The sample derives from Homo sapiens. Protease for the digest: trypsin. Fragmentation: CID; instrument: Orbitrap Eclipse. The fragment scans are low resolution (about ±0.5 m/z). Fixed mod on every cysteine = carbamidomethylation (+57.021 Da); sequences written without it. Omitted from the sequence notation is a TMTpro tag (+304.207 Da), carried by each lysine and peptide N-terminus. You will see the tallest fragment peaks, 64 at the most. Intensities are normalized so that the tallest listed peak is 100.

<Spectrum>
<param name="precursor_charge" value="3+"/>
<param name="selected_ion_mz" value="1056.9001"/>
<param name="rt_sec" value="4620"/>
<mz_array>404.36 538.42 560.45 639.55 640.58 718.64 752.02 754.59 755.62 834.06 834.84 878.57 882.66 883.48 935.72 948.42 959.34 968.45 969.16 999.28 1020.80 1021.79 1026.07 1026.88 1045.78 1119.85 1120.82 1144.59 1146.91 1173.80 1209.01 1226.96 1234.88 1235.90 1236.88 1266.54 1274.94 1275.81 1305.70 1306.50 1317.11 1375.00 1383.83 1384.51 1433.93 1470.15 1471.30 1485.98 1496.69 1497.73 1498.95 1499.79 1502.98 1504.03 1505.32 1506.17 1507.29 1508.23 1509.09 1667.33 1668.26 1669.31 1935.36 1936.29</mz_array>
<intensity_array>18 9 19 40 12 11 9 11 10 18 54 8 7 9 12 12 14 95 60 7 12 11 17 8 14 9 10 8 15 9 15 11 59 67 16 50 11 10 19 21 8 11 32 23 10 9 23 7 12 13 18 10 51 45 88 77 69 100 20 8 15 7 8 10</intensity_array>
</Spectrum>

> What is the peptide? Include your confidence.
VGVGTCGIADKPMTQYQDTSK
Est. probability: 0.99

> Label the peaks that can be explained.
mz,ion
404.36,b1
538.42,y2
560.45,b3
639.55,y3
640.58,y3 M+1
718.64,b5
752.02,y10++
754.59,y4
834.06,b11++
878.57,b6
935.72,b7
948.42,b13++
959.34,y11-H2O++
968.45,y11++
1045.78,y6
1119.85,b9
1144.59,b16++
1173.80,y7
1234.88,b10
1485.98,y10-NH3
1502.98,y10
1504.03,y10 M+1
1935.36,y11
1936.29,y11 M+1

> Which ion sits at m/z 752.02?
Assignment for m/z 752.02: y10++, i.e. the last 10 residues (PMTQYQDTSK), charge 2+.

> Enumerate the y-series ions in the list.
y2, y3, y4, y6, y7, y10 and y11.

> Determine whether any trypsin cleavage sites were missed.
No missed cleavages.